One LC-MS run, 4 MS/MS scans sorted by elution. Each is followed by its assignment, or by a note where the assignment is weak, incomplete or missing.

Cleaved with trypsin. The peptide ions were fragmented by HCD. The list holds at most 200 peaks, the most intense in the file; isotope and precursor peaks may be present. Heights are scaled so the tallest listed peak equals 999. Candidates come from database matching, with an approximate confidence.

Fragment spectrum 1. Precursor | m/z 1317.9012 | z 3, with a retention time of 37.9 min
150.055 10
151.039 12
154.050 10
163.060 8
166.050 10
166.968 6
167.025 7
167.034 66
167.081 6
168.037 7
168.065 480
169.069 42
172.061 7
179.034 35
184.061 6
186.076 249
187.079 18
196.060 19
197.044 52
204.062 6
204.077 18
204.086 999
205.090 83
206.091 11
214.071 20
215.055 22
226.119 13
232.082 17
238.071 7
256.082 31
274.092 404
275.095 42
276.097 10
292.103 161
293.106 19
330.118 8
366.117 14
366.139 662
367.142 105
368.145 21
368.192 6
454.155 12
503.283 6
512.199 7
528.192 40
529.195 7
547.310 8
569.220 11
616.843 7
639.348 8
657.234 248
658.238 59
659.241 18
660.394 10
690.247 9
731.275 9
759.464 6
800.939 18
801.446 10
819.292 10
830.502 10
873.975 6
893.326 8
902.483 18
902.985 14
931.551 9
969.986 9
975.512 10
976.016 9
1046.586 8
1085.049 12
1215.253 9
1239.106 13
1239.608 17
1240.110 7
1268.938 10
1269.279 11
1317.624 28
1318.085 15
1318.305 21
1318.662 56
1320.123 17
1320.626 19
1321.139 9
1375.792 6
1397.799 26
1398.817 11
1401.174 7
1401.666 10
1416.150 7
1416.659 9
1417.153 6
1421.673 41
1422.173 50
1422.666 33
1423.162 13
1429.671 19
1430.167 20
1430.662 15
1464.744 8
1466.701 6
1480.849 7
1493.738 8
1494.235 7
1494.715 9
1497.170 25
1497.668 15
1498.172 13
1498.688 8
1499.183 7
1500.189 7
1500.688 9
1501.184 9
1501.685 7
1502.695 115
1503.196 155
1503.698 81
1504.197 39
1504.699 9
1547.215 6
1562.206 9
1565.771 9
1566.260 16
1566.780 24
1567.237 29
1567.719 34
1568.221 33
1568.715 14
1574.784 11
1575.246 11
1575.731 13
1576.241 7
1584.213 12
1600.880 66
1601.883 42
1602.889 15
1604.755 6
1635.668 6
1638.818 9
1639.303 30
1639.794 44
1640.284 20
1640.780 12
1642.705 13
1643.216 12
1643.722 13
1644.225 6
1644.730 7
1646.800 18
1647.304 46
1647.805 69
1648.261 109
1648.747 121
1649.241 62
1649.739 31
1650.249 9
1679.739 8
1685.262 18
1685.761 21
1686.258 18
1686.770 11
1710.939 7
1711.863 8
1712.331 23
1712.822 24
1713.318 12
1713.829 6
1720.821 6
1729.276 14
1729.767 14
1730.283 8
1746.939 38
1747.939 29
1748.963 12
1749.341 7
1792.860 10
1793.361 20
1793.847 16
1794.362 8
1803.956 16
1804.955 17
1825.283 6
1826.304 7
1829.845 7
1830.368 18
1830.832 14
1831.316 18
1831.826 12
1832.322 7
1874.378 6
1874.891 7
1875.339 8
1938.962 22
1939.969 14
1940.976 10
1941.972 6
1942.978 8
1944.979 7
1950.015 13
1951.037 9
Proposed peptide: no reliable match

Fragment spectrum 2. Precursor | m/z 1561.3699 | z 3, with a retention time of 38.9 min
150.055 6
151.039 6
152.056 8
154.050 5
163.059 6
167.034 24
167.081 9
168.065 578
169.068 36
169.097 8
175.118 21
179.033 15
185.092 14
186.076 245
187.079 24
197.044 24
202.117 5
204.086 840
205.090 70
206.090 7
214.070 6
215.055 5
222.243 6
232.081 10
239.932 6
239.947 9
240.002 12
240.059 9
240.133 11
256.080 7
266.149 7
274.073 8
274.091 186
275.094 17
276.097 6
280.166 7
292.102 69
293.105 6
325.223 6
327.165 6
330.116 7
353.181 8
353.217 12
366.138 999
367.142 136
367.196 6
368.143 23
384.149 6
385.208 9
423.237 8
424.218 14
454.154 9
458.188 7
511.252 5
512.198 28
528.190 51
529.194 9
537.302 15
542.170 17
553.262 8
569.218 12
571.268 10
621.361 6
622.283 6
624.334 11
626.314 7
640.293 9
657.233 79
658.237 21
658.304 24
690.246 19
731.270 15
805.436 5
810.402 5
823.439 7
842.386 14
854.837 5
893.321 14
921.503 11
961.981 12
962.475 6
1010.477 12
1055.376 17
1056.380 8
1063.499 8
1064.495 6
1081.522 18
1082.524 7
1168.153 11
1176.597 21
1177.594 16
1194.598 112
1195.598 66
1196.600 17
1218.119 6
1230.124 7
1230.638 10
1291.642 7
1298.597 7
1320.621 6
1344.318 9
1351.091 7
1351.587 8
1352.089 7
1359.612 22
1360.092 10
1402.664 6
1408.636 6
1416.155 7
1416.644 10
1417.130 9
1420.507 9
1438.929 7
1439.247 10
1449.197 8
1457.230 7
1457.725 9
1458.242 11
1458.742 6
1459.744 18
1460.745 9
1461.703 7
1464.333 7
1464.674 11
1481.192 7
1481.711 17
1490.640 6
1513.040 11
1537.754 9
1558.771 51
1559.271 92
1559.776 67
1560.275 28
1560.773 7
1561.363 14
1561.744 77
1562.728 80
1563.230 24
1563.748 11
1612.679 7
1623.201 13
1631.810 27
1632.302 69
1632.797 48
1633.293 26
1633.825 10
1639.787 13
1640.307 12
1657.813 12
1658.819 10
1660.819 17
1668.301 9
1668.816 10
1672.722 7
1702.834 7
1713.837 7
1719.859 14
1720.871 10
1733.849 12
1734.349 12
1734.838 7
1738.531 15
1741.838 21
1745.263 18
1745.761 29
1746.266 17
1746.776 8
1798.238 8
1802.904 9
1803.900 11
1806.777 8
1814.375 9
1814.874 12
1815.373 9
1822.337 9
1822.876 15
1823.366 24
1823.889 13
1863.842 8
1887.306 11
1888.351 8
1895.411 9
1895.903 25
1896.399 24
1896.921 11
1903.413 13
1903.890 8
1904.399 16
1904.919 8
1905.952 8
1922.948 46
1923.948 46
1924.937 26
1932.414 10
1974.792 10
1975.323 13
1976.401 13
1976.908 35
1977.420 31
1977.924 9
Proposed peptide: GTDPSLSPSPAALPPAPGTELSYLNGTFR, glycosylated (about 1769 Da of glycan, composition uncertain), probability 90%
Peak annotations: 366.14: HexHexNAc, 204.09: HexNAc, 168.07: HexNAc-2H2O, 186.08: HexNAc-H2O, 367.14: HexHexNAc 13C, 1194.60: b13, 1559.27: Y1(2+) 13C, 205.09: HexNAc 13C, 1632.30: Y1+Fuc(2+) 13C, 1559.78: Y1(2+) 13C2, 1195.60: b13 13C, 1558.77: Y1(2+), 528.19: Hex2HexNAc, 1632.80: Y1+Fuc(2+) 13C2, 169.07: HexNAc-2H2O 13C, 512.20: HexHexNAcFuc, 1560.28: Y1(2+) 13C3, 1631.81: Y1+Fuc(2+), 1633.29: Y1+Fuc(2+) 13C3, 187.08: HexNAc-H2O 13C, 658.30: b7, 368.14: HexHexNAc 13C2, 1176.60: b13-18, 175.12: y1, 1459.74: b16, 1081.52: b12, 1196.60: b13 13C2, 1177.59: b13-18 13C, 537.30: int. PSPAAL, 185.09: int. PS, 1561.36: p(3+), 424.22: int. PSPAA, 1719.86: y16, 842.39: b9, 1903.41: Y5(2+), 1010.48: b11, 353.22: int. PAAL, 240.13: int. PAA, 1720.87: y16 13C, 1460.75: b16 13C, 529.19: Hex2HexNAc 13C, 167.08: int. PS-18, 385.21: int. PSLS, 353.18: int. PSPA, 553.26: int. PAPGTE, 169.10: int. PA, 1082.52: b12 13C, 266.15: int. PPA, 327.17: int. SPAA

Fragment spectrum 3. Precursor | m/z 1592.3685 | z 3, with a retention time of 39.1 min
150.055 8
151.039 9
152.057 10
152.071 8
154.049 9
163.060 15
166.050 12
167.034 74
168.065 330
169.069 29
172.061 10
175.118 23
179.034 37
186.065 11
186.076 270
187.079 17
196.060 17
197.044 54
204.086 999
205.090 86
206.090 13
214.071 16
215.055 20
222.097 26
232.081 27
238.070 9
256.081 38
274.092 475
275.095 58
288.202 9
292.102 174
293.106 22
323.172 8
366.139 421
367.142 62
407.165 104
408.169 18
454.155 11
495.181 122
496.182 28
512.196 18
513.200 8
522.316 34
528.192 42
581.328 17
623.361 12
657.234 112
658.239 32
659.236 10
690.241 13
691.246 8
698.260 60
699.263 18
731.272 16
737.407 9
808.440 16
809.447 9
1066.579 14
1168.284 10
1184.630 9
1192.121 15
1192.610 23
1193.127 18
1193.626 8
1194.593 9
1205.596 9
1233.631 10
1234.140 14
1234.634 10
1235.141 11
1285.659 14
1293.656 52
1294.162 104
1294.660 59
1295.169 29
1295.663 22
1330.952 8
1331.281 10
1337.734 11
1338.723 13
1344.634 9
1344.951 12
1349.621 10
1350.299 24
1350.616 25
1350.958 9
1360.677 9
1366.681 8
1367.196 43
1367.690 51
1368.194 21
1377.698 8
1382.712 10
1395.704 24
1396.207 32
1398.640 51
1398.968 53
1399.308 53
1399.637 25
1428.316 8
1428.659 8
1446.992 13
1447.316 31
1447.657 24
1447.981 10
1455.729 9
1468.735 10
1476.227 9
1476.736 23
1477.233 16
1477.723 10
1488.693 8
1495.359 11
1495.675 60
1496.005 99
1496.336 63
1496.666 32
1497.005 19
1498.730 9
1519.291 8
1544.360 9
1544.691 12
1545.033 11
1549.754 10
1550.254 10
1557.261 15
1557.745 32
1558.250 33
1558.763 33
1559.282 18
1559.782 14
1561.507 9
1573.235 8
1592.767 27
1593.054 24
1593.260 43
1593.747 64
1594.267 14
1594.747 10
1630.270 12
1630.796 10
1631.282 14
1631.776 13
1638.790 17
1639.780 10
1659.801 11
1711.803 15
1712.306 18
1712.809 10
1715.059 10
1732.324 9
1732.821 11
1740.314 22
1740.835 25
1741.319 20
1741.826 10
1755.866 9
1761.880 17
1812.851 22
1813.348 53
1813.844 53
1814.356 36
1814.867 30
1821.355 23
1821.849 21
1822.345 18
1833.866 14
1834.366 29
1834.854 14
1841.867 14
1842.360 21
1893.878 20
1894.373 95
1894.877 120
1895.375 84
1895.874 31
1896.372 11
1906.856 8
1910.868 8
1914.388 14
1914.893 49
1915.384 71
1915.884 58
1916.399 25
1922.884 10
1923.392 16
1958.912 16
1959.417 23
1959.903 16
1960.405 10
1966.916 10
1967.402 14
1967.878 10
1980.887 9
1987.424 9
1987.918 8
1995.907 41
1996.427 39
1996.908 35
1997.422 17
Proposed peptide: unidentified

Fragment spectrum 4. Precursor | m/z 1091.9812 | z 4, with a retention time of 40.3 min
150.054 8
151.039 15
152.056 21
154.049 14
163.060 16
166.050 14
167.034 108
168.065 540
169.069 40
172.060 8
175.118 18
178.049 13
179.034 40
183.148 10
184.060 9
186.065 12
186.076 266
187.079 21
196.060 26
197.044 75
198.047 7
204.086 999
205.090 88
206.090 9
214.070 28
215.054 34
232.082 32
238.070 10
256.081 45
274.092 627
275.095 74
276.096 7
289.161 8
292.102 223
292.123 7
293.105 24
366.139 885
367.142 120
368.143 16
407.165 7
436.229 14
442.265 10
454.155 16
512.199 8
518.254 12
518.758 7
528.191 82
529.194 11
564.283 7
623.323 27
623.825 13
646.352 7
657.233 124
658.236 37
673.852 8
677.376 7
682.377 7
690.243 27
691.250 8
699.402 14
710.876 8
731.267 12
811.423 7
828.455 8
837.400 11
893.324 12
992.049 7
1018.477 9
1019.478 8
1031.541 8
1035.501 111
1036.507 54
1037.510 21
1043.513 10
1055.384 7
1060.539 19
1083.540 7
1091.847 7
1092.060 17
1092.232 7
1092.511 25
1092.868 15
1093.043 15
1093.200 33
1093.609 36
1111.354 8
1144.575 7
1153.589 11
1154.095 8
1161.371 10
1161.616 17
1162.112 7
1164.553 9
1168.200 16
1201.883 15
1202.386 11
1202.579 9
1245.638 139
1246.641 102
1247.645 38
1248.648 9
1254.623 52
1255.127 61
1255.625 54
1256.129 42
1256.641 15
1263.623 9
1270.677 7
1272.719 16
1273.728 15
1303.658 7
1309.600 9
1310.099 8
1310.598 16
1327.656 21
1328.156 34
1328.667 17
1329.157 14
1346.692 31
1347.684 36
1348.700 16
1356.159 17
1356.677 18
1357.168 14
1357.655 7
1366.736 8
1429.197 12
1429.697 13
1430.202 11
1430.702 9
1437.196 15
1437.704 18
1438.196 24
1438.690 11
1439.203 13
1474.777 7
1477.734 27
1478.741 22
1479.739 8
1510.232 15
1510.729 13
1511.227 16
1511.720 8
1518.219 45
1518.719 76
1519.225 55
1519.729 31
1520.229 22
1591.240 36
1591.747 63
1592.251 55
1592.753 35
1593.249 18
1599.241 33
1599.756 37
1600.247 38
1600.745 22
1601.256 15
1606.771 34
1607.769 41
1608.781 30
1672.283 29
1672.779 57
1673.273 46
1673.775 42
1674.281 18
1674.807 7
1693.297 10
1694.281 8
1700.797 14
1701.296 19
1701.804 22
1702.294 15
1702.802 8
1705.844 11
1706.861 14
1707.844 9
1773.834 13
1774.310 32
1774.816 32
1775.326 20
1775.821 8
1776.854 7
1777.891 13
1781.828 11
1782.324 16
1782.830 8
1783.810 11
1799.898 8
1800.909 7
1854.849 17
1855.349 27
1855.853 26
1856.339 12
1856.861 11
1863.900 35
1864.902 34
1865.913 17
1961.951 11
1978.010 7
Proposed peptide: ITN[+2059.7349]ISAVEMTPLPTC[+57.0215]LQFNR, probability 90%
Precursor mass error: +0.0 ppm | Matched intensity: 74%
Peak annotations: 204.09: HexNAc, 366.14: HexHexNAc, 274.09: NeuAc-H2O, 168.07: HexNAc-2H2O, 186.08: HexNAc-H2O, 292.10: NeuAc, 1245.64: y10, 657.23: HexHexNAcNeuAc, 367.14: HexHexNAc 13C, 1035.50: y8, 1246.64: y10 13C, 205.09: HexNAc 13C, 528.19: Hex2HexNAc, 1518.72: Y4(2+) 13C, 275.10: NeuAc-H2O 13C, 1255.13: Y1(2+) 13C, 1519.23: Y4(2+) 13C2, 1036.51: y8 13C, 1255.63: Y1(2+) 13C2, 1254.62: Y1(2+), 1518.22: Y4(2+), 1256.13: Y1(2+) 13C3, 1607.77: y13 13C, 169.07: HexNAc-2H2O 13C, 1247.65: y10 13C2, 1600.25: Y5(2+) 13C2, 1599.76: Y5(2+) 13C, 658.24: HexHexNAcNeuAc 13C, 1347.68: y11 13C, 1863.90: y16, 1328.16: Y1+Fuc(2+) 13C, 1606.77: y13, 1864.90: y16 13C, 1599.24: Y5(2+), 1346.69: y11, 1519.73: Y4(2+) 13C3, 1608.78: y13 13C2, 1477.73: y12, 623.32: y10(2+), 1438.20: Y3(2+) 13C2, 293.11: NeuAc 13C, 1600.75: Y5(2+) 13C3, 1478.74: y12 13C, 1037.51: y8 13C2, 187.08: HexNAc-H2O 13C, 1327.66: Y1+Fuc(2+), 1060.54: b10, 175.12: y1, 1437.70: Y3(2+) 13C, 1328.67: Y1+Fuc(2+) 13C2, 1865.91: y16 13C2, 1356.16: Y2(2+), 368.14: HexHexNAc 13C2, 1437.20: Y3(2+), 699.40: b7, 436.23: y3, 1329.16: Y1+Fuc(2+) 13C3, 1706.86: y14 13C, 1429.70: Y2+Fuc(2+) 13C, 623.83: y10(2+) 13C, 518.25: y8(2+), 1429.20: Y2+Fuc(2+), 529.19: Hex2HexNAc 13C, 1438.69: Y3(2+) 13C3, 1705.84: y14, 837.40: y6, 1430.20: Y2+Fuc(2+) 13C2, 442.27: b4, 1043.51: b10-17, 1430.70: Y2+Fuc(2+) 13C3, 1248.65: y10 13C3, 206.09: HexNAc 13C2, 1479.74: y12 13C2, 518.76: y8(2+) 13C, 276.10: NeuAc-H2O 13C2